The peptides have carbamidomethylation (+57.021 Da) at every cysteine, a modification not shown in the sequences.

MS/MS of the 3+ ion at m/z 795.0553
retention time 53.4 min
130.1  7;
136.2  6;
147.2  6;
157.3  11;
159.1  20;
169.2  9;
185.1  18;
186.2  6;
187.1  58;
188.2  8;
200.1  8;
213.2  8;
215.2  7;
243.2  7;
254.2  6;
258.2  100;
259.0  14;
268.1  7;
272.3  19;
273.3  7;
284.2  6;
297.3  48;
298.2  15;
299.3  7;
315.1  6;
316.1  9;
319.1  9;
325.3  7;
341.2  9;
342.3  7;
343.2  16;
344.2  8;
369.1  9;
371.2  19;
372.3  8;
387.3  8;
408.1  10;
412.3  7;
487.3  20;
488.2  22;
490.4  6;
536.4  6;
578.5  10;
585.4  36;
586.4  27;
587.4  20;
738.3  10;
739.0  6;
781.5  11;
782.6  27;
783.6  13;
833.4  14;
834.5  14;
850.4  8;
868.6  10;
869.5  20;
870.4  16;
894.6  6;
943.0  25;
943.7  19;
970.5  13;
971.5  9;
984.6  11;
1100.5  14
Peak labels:
mz,ion
147.2,y1+ +K
319.1,y3+ +GD
487.3,y5+ +PA
833.4,y9+
970.5,y10+ +H
578.5,y12++ +NA
738.3,y15++ +GYV
187.1,b2+ +DA
258.2,b3+ +A
371.2,b4+ +I
130.1,y1-NH3+
169.2,b2-H2O+
159.1,a2+
343.2,a4+
136.2,imm Y
971.5,y10+ isotope
Matches:
1) DAAIEPAQIGYVNAHGTSTPAGDK 90%
PTMs: none
Molecular formula: C102H159N29O37
Intensity explained: 35%
Order not fixed by the main ion series: D1-A2, E5-I9, G10-V12, N13-A14, G16-T19, P20-A21, G22-D23

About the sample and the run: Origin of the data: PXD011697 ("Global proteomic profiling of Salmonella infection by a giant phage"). The biological material was derived from Salmonella phage SPN3US. Protein cleavage by trypsin. Instrument = Orbitrap Fusion Lumos. Expect fragment mass errors of up to 0.5 m/z.